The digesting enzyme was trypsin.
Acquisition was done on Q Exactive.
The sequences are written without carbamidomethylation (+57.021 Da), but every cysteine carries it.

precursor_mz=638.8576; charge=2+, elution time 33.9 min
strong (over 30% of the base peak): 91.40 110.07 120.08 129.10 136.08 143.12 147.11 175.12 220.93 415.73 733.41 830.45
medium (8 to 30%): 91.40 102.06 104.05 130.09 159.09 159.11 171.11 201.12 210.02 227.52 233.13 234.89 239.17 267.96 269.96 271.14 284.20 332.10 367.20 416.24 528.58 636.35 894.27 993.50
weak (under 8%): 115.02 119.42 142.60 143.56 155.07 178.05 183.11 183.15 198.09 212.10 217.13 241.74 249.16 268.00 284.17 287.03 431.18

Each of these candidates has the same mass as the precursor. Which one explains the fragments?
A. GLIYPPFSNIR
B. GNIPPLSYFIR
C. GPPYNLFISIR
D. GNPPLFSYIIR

Answer: A (GLIYPPFSNIR).

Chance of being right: 99%
Ion assignments: 175.12 [y1], 636.35 [y5], 733.41 [y6], 367.20 [y6++], 830.45 [y7], 415.73 [y7++], 171.11 [b2], 284.20 [b3], 143.12 [a2], 120.08 [imm(F)], 136.08 [imm(Y)]